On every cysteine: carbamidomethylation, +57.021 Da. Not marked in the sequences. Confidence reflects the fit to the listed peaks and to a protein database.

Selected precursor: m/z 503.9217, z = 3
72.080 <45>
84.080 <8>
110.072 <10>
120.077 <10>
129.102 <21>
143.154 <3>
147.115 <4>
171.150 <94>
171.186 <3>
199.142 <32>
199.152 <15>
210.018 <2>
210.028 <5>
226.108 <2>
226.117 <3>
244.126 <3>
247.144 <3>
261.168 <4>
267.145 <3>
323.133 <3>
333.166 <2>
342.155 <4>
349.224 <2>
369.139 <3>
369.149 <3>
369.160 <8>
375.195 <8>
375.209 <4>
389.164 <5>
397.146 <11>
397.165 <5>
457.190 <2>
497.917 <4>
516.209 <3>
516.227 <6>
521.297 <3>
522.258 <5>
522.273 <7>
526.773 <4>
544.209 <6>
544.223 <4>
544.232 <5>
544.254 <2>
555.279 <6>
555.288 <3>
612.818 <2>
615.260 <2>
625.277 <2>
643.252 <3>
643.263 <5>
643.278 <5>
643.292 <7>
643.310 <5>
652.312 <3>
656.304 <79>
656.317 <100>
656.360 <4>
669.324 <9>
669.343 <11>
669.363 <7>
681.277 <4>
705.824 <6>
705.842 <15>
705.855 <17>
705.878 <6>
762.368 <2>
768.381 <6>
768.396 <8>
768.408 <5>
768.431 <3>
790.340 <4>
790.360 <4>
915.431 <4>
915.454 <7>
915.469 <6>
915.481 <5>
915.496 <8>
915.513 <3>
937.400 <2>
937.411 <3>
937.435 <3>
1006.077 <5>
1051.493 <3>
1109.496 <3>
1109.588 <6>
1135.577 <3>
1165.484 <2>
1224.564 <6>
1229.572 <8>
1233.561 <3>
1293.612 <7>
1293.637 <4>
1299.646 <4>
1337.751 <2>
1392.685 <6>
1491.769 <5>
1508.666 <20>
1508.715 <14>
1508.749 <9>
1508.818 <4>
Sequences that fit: {"VVSDGHFVFFNNK": 0.99}
Formula: C71H100N18O19
Theoretical neutral mass: 1508.7412 Da
Precursor error: +1.4 ppm
Intensity explained: 47%
Bonds covered: 11 of 12
Measured neutral mass: 1508.743 Da
Residues the ladder does not order: none
Assignments: [(171.15, "a2"), (656.30, "y11^2"), (72.08, "immonium V"), (199.14, "b2"), (129.10, "y1-18"), (705.84, "y12^2"), (669.34, "y5"), (397.15, "internal SDGH"), (110.07, "immonium H"), (84.08, "immonium K-17"), (375.20, "y3"), (1293.61, "y11-18"), (522.27, "y4"), (1224.56, "y10"), (915.47, "y7"), (1392.69, "y12-18"), (555.28, "y9^2"), (768.41, "y6"), (526.77, "y8^2"), (497.92, "precursor-18^3"), (147.12, "y1"), (342.16, "internal GHF"), (247.14, "internal FV"), (244.13, "y2-17"), (1135.58, "b10"), (652.31, "y5-17")]

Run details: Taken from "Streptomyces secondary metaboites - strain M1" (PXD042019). Taxon: Streptomyces globisporus. Sample conditions: strain: M1 (rhizosphere isolate); material: mycelium (intracellular proteins); time: 3 days; extract: tryptic/Lys-C peptides of TCA-precipitated protein. For digestion, trypsin was used. MS used: TripleTOF 5600.